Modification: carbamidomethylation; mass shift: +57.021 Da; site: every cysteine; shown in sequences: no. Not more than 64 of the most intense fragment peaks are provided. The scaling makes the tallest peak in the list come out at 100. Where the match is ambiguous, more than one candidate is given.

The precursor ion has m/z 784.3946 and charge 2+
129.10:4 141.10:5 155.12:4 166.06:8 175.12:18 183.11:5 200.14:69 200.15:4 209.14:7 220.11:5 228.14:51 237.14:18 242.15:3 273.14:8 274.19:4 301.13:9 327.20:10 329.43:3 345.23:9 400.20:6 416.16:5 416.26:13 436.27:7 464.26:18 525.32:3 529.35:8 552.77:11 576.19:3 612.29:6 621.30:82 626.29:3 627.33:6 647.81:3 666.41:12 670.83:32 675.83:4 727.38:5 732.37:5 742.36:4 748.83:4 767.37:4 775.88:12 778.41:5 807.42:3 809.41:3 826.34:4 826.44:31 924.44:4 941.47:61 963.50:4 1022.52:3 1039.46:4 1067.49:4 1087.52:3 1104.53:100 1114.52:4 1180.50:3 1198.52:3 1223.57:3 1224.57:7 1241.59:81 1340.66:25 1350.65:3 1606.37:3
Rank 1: NIVHYDCHLAAVR - 99%
Elemental formula: C68H106N22O19S
Calculated mass: 1566.7725 Da
Matched intensity: 88%
Backbone bonds with an ion: 12 of 12
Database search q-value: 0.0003
Observed mass: 1566.775 Da
Termini: one end was not made by the enzyme
Order not shown by the fragments: none
Interpreted peaks:
129.10 4 unknown
141.10 5 unknown
155.12 4 unknown
166.06 8 unknown
175.12 18 y1
183.11 5 unknown
200.14 69 a2
200.15 4 unknown
209.14 7 internal-VH-CO
220.11 5 unknown
228.14 51 b2
237.14 18 internal-VH
242.15 3 internal-AAV
273.14 8 internal-HY-CO
274.19 4 y2
301.13 9 internal-HY
327.20 10 b3
329.43 3 unknown
345.23 9 y3
400.20 6 internal-VHY
416.16 5 internal-HYD
416.26 13 y4
436.27 7 a4
464.26 18 b4
525.32 3 unknown
529.35 8 y5
552.77 11 y9++
576.19 3 internal-HYDC
612.29 6 b10++
621.30 82 y10++
626.29 3 unknown
627.33 6 b5
647.81 3 b11++
666.41 12 y6
670.83 32 y11++
675.83 4 unknown
727.38 5 y12++
732.37 5 unknown
742.36 4 b6
748.83 4 unknown
767.37 4 unknown
775.88 12 precursor-NH3++
778.41 5 unknown
807.42 3 unknown
809.41 3 y7-NH3
826.34 4 unknown
826.44 31 y7
924.44 4 y8-NH3
941.47 61 y8
963.50 4 unknown
1022.52 3 unknown
1039.46 4 b8
1067.49 4 unknown
1087.52 3 unknown
1104.53 100 y9
1114.52 4 unknown
1180.50 3 unknown
1198.52 3 unknown
1223.57 3 b10
1224.57 7 y10-NH3
1241.59 81 y10
1340.66 25 y11
1350.65 3 unknown
1606.37 3 unknown

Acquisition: The protein sample was treated with trypsin for digestion. MS/MS on Orbitrap Exploris 480, fragmentation by HCD.